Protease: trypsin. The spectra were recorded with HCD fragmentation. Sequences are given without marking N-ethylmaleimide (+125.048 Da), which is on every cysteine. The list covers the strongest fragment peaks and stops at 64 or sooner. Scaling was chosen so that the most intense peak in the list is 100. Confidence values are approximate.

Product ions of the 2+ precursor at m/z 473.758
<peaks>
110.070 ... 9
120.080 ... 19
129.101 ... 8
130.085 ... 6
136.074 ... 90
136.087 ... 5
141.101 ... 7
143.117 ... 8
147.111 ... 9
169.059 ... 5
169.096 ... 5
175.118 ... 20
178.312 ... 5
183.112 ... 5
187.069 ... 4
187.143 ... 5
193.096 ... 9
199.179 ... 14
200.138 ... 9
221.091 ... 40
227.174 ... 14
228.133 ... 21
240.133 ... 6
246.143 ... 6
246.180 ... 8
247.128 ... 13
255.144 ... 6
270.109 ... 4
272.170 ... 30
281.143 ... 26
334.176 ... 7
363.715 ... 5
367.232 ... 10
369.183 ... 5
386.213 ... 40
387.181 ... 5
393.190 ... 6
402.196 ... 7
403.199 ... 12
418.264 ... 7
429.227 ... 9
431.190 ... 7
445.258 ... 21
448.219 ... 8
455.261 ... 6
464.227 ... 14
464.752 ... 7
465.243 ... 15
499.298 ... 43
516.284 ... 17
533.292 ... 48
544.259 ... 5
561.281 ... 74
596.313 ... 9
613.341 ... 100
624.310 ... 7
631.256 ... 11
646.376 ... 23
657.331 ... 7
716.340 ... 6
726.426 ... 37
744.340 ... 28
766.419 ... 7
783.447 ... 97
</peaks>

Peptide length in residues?
The peptide is 8 residues long.

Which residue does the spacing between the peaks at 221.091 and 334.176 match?
The difference is 113.085, which corresponds to leucine or isoleucine (L/I), residue mass 113.084.

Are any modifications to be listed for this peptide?
None to report.

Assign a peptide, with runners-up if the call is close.
YGLNLNPR
Confidence: confident
Could also be: -

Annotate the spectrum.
{"y5": 613.341, "y7": 783.447, "Y immonium": 136.074, "y4": 499.298, "b2": 221.091, "y3": 386.213, "y6": 726.426, "y2": 272.170, "int. LN": 228.133, "y1": 175.118, "p-NH3 2+": 465.243, "y5-NH3": 596.313, "a2": 193.096, "int. LN-CO": 200.138, "b4": 448.219, "b4-NH3": 431.190, "y7-NH3": 766.419, "p-H2O 2+": 464.752, "b6-H2O": 657.331, "b3": 334.176, "y2-NH3": 255.144, "int. LNLN": 455.261, "y6 2+": 363.715, "y3-NH3": 369.183}

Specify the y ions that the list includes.
y1, y2, y3, y4, y5, y6 and y7.

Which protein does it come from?
BY PROTMAP: gi|342320809|gb|EGU12748.1| Protein FAM63B [Rhodotorula glutinis ATCC 204091] (FGENESH: predicted gene_17.18, A0A0K3CNW9, Rhodotorula toruloides), residues 404 to 411; it is shared, with other genes numbering 3.